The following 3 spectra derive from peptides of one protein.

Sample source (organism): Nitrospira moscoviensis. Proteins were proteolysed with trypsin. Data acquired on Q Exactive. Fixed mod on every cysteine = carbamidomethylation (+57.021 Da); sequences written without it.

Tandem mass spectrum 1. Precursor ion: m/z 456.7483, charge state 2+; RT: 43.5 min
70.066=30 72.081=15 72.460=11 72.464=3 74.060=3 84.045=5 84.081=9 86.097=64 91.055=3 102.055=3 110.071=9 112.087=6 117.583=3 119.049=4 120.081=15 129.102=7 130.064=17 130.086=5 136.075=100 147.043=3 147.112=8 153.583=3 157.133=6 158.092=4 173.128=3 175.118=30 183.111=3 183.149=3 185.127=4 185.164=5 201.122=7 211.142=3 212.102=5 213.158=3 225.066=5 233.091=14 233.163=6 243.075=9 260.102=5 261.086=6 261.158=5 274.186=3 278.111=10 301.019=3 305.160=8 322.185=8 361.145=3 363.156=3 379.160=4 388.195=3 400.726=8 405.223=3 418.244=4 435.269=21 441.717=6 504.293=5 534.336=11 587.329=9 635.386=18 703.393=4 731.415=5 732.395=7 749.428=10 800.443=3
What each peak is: 175.118 y1; 322.185 y2; 435.269 y3; 534.336 y4; 635.386 y5; 749.428 y6; 278.111 b2; 379.160 b3; 158.092 y1-NH3; 305.160 y2-NH3; 418.244 y3-NH3; 731.415 y6-H2O; 732.395 y6-NH3; 260.102 b2-H2O; 261.086 b2-NH3; 361.145 b3-H2O; 173.128 int TV-CO; 183.111 int TV-H2O; 185.164 int VL-CO; 201.122 int TV; 213.158 int VL; 233.163 int LF-CO; 261.158 int LF; 72.081 Imm-V; 74.060 Imm-T; 86.097 Imm-L/I; 112.087 Imm-R-NH3; 120.081 Imm-F; 136.075 Imm-Y
Candidate sequences: {"YNTVLFR": "very strong"}

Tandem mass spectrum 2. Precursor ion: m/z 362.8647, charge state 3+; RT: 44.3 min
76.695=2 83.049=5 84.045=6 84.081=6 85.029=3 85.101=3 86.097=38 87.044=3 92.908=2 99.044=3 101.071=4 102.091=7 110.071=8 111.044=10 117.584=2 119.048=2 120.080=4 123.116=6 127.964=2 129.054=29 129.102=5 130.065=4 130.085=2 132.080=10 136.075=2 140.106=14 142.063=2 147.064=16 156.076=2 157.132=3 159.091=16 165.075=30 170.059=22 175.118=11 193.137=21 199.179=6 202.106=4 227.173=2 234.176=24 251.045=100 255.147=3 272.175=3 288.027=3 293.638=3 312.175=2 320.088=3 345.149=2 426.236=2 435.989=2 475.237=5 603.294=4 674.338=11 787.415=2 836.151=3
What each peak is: 175.118 y1; 312.175 y2; 475.237 y3; 603.294 y4; 674.338 y5; 787.415 y6; 293.638 y4-NH3^2+; 272.175 a2; 84.045 Imm-Q-NH3; 86.097 Imm-L/I; 101.071 Imm-Q; 110.071 Imm-H; 136.075 Imm-Y; 159.091 Imm-W
Candidate sequences: {"WLLAQYHR": "very strong"}

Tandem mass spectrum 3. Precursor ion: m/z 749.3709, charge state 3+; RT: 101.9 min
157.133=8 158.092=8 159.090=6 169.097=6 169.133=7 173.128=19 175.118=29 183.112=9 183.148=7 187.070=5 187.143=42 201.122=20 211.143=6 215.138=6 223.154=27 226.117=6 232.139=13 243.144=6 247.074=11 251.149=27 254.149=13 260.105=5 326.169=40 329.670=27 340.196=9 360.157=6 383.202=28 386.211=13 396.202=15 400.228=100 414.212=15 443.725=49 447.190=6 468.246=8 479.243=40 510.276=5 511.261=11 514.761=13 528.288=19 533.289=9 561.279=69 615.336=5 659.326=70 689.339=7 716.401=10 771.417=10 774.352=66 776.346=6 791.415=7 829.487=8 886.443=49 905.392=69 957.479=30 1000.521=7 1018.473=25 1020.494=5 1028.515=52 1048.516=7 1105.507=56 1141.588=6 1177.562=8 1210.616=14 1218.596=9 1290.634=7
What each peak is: 175.118 y1; 232.139 y2; 400.228 y4; 528.288 y5; 659.326 y6; 774.352 y7; 905.392 y8; 1018.473 y9; 1105.507 y10; 1218.596 y11; 251.149 b2; 414.212 b3; 561.279 b4; 329.670 b5^2+; 771.417 b6; 386.211 b6^2+; 886.443 b7; 443.725 b7^2+; 957.479 b8; 479.243 b8^2+; 1028.515 b9; 514.761 b9^2+; 158.092 y1-NH3; 383.202 y4-NH3; 511.261 y5-NH3; 396.202 b3-H2O; 1210.616 b11-H2O; 223.154 a2; 1000.521 a9; 169.097 int PA; 173.128 int IS-CO; 183.112 int IS-H2O; 183.148 int PL-CO; 187.070 int DA; 201.122 int IS; 211.143 int PL; 226.117 int QP; 247.074 int MD; 260.105 int MQ; 326.169 int PLD; 360.157 int LMD; 447.190 int SLMD; 468.246 int PLDAA
Candidate sequences: {"HIYFPLDAAISLMDMQPAGR": "very strong"}

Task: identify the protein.
Putative Transcriptional regulator, Crp/Fnr family (NITMOv2_3278, A0A0K2GFE2).

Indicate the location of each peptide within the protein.
HIYFPLDAAISLMDMQPAGR (46-65), YNTVLFR (126-132), WLLAQYHR (153-160).

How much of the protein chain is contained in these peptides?
The coverage comes to 35 of 239 residues, or 15%.